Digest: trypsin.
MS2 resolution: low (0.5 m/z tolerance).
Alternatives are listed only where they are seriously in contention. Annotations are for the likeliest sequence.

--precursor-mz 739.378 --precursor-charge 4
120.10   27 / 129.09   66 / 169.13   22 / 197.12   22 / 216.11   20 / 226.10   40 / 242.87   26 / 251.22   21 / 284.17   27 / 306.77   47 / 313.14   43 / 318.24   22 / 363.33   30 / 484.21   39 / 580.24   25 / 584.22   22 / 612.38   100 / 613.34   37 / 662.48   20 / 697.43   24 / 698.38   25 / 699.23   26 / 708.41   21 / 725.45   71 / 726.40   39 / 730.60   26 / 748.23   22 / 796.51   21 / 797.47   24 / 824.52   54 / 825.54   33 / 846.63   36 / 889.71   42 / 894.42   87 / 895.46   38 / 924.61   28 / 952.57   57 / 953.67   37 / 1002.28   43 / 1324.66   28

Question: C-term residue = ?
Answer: Lysine, i.e. K.

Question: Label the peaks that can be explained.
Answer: immonium F = 120.10; y1-H2O or a1 = 129.09; b4 2+ = 242.87; b5 2+ = 306.77; y3 = 318.24; b6 2+ = 363.33; b4 = 484.21; y5 = 580.24; b5 = 612.38; b5 isotope = 613.34; a6 = 697.43; b6-NH3 = 708.41; b6 = 725.45; b6 isotope = 726.40; y14 2+ = 748.23; a7 = 796.51; y15 2+ or y7 = 797.47; b7 = 824.52; b7 isotope = 825.54; y17 2+ = 889.71; y8 = 894.42; y8 isotope = 895.46; a8 = 924.61; b8 = 952.57; y19 2+ = 1002.28; y12 = 1324.66

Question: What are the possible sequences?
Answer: RQAQQIVQPQSPVAVSQSKPGC[Carbamidomethyl]FDNGK (99%)

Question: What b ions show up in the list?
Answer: b4, b5, b6, b7 and b8.

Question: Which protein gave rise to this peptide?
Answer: Fibronectin (Fn1, P11276), residues 32 to 58.

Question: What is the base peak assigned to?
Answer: The ion b5 gives the peak at m/z 612.38; it corresponds to the first 5 residues (RQAQQ), charge 1+.

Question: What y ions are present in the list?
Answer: y3, y5, y8, y12, y14, y17 and y19.